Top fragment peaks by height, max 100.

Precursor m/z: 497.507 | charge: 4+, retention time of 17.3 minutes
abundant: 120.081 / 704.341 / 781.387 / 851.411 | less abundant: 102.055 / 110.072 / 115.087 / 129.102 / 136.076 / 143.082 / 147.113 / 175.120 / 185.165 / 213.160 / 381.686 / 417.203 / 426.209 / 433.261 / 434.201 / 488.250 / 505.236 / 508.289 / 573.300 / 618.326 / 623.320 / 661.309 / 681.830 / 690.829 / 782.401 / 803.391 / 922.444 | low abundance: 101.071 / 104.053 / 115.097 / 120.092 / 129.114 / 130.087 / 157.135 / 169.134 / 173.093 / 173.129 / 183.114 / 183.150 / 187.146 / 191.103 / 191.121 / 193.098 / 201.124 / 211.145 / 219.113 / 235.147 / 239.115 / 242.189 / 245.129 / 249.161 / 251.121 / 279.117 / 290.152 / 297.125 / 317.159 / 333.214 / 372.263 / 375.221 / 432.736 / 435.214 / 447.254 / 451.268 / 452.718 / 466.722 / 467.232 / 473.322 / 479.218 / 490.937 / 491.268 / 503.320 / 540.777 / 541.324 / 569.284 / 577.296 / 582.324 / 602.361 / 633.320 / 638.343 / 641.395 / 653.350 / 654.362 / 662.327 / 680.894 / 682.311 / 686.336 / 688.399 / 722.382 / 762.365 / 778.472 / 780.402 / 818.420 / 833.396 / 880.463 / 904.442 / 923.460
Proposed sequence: HTVESLREQGQDVGYIR (90%)
Modifications: none
Elemental formula: C84H135N27O29
Calculated mass: 1985.9919 Da
Share of listed intensity explained: 15%
Bond coverage: 9 of 16
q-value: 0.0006
Species: Methanococcus maripaludis
Assigned peaks: {"175.120": "y1", "451.268": "y3", "508.289": "y4", "722.382": "y6", "239.115": "b2", "467.232": "b4", "540.777": "b9++", "569.284": "b10++", "633.320": "b11++", "690.829": "b12++", "491.268": "y4-NH3", "681.830": "b12-H2O++", "682.311": "b12-NH3++", "101.071": "Imm-Q", "102.055": "Imm-E", "110.072": "Imm-H", "129.114": "Imm-R", "136.076": "Imm-Y"}

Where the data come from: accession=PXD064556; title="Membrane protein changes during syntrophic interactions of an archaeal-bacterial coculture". Organisms in this study: Nitratidesulfovibrio vulgaris str. Hildenborough and Methanococcus maripaludis S2. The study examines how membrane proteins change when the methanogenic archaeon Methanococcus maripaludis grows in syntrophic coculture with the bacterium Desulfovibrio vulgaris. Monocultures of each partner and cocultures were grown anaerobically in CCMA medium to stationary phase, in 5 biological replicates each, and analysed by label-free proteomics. Conditions of this sample: treatment: monoculture; material: whole cells; medium: CCMA medium, anaerobic, 37 °C; time: stationary phase. Proteins were subjected to digestion with trypsin. Mass spectrometer Orbitrap Exploris 480, fragmentation HCD.